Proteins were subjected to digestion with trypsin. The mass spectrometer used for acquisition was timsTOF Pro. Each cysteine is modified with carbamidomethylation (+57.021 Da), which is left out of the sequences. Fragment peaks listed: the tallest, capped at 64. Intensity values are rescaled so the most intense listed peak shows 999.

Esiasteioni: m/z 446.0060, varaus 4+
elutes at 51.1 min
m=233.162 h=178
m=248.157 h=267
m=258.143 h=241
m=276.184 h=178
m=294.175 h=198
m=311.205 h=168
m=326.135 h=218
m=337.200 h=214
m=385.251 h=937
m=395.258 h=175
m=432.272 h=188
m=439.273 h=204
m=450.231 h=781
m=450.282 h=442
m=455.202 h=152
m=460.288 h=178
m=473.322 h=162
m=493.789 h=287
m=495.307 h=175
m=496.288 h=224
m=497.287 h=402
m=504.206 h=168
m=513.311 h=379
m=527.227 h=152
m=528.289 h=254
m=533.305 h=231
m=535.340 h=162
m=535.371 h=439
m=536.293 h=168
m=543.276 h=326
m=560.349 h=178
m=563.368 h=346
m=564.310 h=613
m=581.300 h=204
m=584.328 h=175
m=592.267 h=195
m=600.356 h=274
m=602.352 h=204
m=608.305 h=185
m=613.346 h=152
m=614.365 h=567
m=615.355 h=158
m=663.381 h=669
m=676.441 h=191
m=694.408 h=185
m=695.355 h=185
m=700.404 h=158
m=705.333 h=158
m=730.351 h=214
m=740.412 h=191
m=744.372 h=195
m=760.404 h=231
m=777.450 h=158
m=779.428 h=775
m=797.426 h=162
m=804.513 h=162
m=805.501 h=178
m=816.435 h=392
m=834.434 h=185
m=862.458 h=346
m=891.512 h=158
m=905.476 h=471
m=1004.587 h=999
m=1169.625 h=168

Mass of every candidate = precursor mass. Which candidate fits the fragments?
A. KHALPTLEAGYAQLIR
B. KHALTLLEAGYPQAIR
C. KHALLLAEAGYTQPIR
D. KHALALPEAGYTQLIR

Option C: KHALLLAEAGYTQPIR. The b and y ions that match come to 4 for A, 3 for B, 12 for C and 3 for D.

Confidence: very high
Annotation:
  337.200 b3
  385.251 y3
  432.272 b4-H2O
  450.282 b4
  493.789 b10-H2O++
  496.288 y4-NH3
  513.311 y4
  535.371 a5
  536.293 b15+++
  563.368 b5
  584.328 b11++
  614.365 y5
  676.441 b6
  760.404 y6-NH3
  816.435 y7-H2O
  834.434 y7
  905.476 y8
  1004.587 b10